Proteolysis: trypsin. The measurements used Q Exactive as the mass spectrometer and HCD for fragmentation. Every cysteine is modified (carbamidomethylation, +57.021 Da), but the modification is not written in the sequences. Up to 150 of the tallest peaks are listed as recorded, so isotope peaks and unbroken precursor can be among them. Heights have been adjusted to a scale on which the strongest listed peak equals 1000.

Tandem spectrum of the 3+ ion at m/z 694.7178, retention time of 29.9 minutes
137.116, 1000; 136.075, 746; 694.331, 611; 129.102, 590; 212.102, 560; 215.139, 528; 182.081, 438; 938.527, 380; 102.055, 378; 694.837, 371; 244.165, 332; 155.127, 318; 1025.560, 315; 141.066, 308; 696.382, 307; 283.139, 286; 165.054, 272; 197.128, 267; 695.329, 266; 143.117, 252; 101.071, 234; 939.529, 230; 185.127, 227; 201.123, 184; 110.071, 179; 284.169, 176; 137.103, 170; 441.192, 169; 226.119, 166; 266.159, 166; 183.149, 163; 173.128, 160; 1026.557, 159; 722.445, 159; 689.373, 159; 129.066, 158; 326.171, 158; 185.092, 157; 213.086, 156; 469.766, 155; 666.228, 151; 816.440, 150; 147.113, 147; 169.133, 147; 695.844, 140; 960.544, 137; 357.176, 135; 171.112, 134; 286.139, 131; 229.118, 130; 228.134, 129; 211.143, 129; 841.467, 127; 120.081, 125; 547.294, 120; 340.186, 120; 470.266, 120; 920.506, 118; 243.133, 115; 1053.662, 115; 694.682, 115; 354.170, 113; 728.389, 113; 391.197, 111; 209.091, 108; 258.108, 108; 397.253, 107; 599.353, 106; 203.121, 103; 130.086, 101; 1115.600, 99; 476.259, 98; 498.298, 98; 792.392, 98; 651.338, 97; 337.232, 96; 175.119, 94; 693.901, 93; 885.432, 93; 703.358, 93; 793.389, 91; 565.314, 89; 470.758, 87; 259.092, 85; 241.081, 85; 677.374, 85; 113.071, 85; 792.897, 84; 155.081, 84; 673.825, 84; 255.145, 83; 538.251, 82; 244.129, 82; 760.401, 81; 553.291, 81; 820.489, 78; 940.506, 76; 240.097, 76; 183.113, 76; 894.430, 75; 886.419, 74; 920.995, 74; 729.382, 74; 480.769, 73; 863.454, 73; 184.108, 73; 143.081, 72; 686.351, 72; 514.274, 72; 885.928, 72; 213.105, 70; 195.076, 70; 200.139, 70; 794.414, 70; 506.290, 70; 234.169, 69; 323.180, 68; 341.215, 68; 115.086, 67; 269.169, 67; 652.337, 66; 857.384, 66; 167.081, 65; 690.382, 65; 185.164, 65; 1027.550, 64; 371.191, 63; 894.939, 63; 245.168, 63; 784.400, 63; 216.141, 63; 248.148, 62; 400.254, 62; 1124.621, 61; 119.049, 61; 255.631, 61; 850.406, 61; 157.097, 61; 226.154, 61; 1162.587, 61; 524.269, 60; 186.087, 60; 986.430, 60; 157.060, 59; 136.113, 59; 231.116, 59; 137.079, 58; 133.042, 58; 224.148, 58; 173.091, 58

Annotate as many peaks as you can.
imm. Q 101.07
a1 102.06
y1-H2O 137.12
y1 155.13
a2 215.14
a2 isotope 216.14
b2 243.13
y2-H2O 266.16
y2 284.17
internal K(+8)DA 323.18
internal PLE 340.19
internal EQV 357.18
y3 397.25
y8(2+) 469.77
y8(2+) isotope 470.27
b8-H2O(2+) 470.76
b4-H2O 476.26
y4 498.30
b5-H2O 547.29
b5 565.31
y5 599.35
y6 728.39
b14-NH3(2+) 784.40
y7 841.47
y16(2+) 920.51
y8 938.53
y8 isotope 939.53
b8-H2O 940.51
y9 1025.56
y9 isotope 1026.56
y10 1124.62

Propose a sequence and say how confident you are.
EIK(+8)DAK(+8)EQVSPLETTLEK(+8) (99%)